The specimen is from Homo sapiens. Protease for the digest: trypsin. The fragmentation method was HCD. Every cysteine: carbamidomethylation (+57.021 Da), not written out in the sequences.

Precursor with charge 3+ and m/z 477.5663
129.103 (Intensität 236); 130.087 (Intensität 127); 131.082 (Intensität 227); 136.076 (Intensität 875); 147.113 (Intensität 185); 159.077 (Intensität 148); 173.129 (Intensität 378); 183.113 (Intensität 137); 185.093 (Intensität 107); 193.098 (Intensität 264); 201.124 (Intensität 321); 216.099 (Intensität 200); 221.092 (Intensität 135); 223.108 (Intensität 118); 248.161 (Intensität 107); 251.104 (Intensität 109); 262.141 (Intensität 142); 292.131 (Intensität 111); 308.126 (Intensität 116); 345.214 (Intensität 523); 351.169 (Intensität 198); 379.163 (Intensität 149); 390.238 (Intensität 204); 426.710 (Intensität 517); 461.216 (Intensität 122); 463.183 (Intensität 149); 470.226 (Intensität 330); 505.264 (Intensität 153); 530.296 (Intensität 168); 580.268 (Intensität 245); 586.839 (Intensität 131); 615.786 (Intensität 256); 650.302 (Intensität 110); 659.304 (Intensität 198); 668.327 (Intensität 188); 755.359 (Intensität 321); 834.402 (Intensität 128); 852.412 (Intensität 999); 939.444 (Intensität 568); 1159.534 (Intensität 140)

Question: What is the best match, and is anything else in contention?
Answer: LSAGYSPSYDKDK (confidence 99%)

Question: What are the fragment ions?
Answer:
852.412  y7+
136.076  Imm-Y
939.444  y8+
426.710  y7++
173.129  a2+
470.226  y8++
755.359  y6+
201.124  b2+
193.098  internal GY-CO
615.786  y11++
580.268  y10++
129.103  y1-H2O+
131.082  internal SA-CO
390.238  y3+
216.099  internal SAG
659.304  y12++
668.327  y5+
147.113  y1+
505.264  y4+
379.163  internal SAGY
463.183  internal PSYD
159.077  internal SA
262.141  y2+
1159.534  y10+
183.113  b2-H2O+
221.092  internal GY
834.402  y7-H2O+
130.087  y1-NH3+
461.216  y8-H2O++
223.108  internal YS-CO
308.126  internal GYS
292.131  internal AGY
251.104  internal YS
185.093  internal SP

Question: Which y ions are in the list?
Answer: y1, y2, y3, y4, y5, y6, y7, y8, y10, y11 and y12.